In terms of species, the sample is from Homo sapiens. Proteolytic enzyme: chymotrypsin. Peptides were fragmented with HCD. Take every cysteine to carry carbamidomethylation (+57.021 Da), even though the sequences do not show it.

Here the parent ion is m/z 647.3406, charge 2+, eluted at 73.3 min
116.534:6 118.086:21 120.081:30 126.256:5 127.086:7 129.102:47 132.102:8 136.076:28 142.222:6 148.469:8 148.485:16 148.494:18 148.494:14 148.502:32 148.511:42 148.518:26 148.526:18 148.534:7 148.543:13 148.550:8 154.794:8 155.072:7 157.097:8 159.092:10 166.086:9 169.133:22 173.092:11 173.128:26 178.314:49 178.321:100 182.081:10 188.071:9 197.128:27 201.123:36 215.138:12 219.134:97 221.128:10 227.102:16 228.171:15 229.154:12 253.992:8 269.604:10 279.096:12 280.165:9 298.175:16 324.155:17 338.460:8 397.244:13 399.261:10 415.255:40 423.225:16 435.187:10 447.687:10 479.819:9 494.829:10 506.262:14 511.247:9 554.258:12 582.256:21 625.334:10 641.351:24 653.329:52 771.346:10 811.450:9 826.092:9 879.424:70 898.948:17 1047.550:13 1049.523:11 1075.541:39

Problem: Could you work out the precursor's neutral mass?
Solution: A neutral mass of 1292.667 Da follows from (m/z − 1.00728) × 2.

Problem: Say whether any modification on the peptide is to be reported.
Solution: No, none to report.

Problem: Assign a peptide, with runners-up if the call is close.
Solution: VKDYFPEPVTV 99%

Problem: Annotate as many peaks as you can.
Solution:
y2	219.134
b7	879.424
b5	653.329
y4	415.255
b9	1075.541
y2-H2O	201.123
Imm-F	120.081
Imm-Y	136.076
y6	641.351
y1	118.086
int PEP	324.155
int PVT	298.175
int PEPV	423.225
b2	228.171
b4	506.262
a9	1047.550
y4-H2O	397.244
int KDYF	554.258
a5	625.334
int PVT-H2O	280.165